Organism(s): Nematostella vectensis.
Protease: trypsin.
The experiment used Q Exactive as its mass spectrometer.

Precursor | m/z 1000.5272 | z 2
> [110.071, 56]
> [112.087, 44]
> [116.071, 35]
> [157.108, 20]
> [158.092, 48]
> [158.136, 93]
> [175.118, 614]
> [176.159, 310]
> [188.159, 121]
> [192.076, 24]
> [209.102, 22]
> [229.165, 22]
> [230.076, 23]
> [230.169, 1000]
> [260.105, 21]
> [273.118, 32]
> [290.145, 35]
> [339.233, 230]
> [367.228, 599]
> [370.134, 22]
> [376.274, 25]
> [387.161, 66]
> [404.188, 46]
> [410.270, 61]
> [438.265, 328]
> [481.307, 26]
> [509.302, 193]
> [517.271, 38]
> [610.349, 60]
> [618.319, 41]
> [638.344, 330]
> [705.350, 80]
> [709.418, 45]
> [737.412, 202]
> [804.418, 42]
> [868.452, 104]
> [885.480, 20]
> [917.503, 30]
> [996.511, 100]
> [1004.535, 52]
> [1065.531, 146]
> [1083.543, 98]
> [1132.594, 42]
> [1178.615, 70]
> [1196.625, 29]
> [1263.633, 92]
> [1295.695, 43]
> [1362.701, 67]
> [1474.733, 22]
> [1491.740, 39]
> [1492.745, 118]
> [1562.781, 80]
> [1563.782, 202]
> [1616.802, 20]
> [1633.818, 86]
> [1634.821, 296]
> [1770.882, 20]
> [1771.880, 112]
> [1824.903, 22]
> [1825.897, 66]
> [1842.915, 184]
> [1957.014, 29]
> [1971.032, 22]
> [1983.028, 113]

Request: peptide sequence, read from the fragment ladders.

Precursor m/z = 1000.5272, charge = 2+, neutral mass = 1999.040 Da.

y series, read from the C-terminus, beginning at water plus a proton (19.018):
y1 175.118: +156.100 = R
y2 290.145: +115.027 = D
y3 404.188: +114.043 = N
y4 517.271: +113.083 = L/I
y5 618.319: +101.048 = T
y6 705.350: +87.031 = S
y7 804.418: +99.068 = V
y8 917.503: +113.085 = L/I
y9 1004.535: +87.032 = S
y10 1132.594: +128.059 = Q
y11 1263.633: +131.039 = M
y12 1362.701: +99.068 = V
y13 1491.740: +129.039 = E
y14 1562.781: +71.041 = A
y15 1633.818: +71.037 = A
MH+ minus the last y ion: 366.23 = H with the terminal +229.16

b-ion ladder, read starting at the N-terminus, from a single proton (1.007):
b1 367.228: +366.221 = H with the terminal +229.16
b2 438.265: +71.037 = A
b3 509.302: +71.037 = A
b4 638.344: +129.042 = E
b5 737.412: +99.068 = V
b6 868.452: +131.040 = M
b7 996.511: +128.059 = Q
b8 1083.543: +87.032 = S
b9 1196.625: +113.082 = L/I
b10 1295.695: +99.070 = V

The peptide that matches is [+229.1629]-HAAEVMQSLVSTLNDR, with a calculated mass of 1999.036 Da. The masses do not tell L from I, so that choice is not read from the ladders.

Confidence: 99%
Labelled peaks: [(230.169, "cleaved tag"), (175.118, "y1"), (367.228, "b1"), (638.344, "b4"), (438.265, "b2"), (339.233, "a1"), (737.412, "b5"), (509.302, "b3"), (1065.531, "b8-H2O"), (868.452, "b6"), (996.511, "b7"), (1083.543, "b8"), (1263.633, "y11"), (1633.818, "y15"), (1562.781, "y14"), (705.350, "y6"), (1178.615, "b9-H2O"), (1362.701, "y12"), (387.161, "y3-NH3"), (410.270, "a2"), (610.349, "a4"), (110.071, "imm H"), (1004.535, "y9"), (158.092, "y1-NH3"), (404.188, "y3"), (709.418, "a5"), (112.087, "imm R-NH3"), (1295.695, "b10"), (804.418, "y7"), (1132.594, "y10"), (618.319, "y5"), (1491.740, "y13"), (517.271, "y4"), (290.145, "y2"), (273.118, "y2-NH3"), (917.503, "y8"), (1196.625, "b9"), (481.307, "a3"), (230.076, "ND internal"), (260.105, "MQ internal"), (1616.802, "y15-NH3"), (157.108, "y1-H2O")]